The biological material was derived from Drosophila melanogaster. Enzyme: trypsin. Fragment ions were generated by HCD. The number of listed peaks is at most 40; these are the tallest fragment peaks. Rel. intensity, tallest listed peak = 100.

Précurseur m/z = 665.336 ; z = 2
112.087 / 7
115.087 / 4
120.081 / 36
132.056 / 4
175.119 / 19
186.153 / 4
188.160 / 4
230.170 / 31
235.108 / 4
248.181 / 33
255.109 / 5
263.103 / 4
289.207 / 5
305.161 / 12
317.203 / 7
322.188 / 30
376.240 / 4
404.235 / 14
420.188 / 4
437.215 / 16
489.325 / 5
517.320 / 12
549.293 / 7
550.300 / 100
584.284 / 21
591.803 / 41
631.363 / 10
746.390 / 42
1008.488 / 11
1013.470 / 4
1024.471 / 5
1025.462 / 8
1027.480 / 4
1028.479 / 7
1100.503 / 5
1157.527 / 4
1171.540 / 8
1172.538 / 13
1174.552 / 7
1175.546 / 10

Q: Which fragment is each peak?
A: imm. R-NH3 = 112.087, imm. F = 120.081, whole tag = 230.170, int. DF-CO = 235.108, int. DF = 263.103, a1 = 289.207, y2-NH3 = 305.161, b1 = 317.203, y2 = 322.188, a2 = 376.240, b2 = 404.235, y3-NH3 = 420.188, y3 = 437.215, a3 = 489.325, b3 = 517.320, y4 = 584.284, b4 = 631.363, b5 = 746.390, b7 = 1008.488, y8 = 1013.470

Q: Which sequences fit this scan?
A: (tmt)-SSLNDFDRF 99%